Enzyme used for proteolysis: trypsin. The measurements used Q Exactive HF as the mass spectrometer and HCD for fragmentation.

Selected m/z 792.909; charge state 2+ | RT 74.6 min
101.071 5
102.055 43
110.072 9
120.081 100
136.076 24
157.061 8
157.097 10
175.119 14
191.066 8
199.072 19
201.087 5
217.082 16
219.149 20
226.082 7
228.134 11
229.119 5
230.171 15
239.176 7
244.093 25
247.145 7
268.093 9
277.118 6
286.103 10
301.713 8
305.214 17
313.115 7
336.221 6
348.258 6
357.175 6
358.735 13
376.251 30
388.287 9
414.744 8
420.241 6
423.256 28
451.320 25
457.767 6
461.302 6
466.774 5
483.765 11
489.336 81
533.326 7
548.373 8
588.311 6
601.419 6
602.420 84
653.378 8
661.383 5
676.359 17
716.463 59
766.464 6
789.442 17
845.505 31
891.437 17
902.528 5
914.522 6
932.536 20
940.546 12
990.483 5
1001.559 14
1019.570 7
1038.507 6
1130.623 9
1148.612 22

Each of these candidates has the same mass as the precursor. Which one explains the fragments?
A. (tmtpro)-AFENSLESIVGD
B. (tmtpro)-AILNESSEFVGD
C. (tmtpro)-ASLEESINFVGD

(B)

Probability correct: 0.99
Assignments: 191.066 y2+; 376.251 b1+; 489.336 b2+; 602.420 b3+; 716.463 b4+; 845.505 b5+; 932.536 b6+; 1019.570 b7+; 1148.612 b8+; 914.522 b6-H2O+; 1001.559 b7-H2O+; 348.258 a1+; 157.097 int VG; 199.072 int ES-H2O; 217.082 int ES; 219.149 int FV-CO; 226.082 int NE-H2O; 228.134 int LN; 244.093 int NE; 247.145 int FV; 277.118 int EF; 357.175 int LNE; 102.055 Imm-E; 120.081 Imm-F; 305.214 whole tag